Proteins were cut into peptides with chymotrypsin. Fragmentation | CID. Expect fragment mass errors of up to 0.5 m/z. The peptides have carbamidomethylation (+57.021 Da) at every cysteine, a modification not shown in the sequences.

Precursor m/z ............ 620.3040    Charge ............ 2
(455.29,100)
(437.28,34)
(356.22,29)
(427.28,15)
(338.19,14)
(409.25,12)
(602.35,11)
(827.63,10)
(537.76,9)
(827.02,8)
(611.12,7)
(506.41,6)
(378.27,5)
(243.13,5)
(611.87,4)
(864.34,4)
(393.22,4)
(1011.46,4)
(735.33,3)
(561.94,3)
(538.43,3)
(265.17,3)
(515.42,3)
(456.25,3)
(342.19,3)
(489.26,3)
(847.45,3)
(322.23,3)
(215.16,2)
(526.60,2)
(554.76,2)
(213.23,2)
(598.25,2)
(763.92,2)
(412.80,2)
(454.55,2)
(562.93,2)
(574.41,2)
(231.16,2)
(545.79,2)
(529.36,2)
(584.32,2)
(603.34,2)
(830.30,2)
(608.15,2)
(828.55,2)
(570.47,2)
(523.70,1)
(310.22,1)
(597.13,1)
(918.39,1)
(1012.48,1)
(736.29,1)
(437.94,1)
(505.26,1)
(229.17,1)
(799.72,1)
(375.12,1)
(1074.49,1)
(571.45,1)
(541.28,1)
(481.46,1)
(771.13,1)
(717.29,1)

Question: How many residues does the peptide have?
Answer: The peptide has 10 residues.

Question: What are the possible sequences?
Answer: IDFEDNIARF - 0.99

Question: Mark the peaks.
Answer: 322.23 is y2 | 393.22 is y3 | 735.33 is y6 | 864.34 is y7 | 1011.46 is y8 | 537.76 is b9 2+ | 489.26 is y4-NH3 | 554.76 is y9-H2O 2+ | 602.35 is y5-H2O or b5-H2O | 736.29 is y6 isotope | 1012.48 is y8 isotope

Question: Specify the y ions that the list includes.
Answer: y2, y3, y6, y7 and y8.

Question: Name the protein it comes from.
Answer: Membrane-bound transcription factor site-1 protease (MBTPS1, Q14703), residues 361 to 370.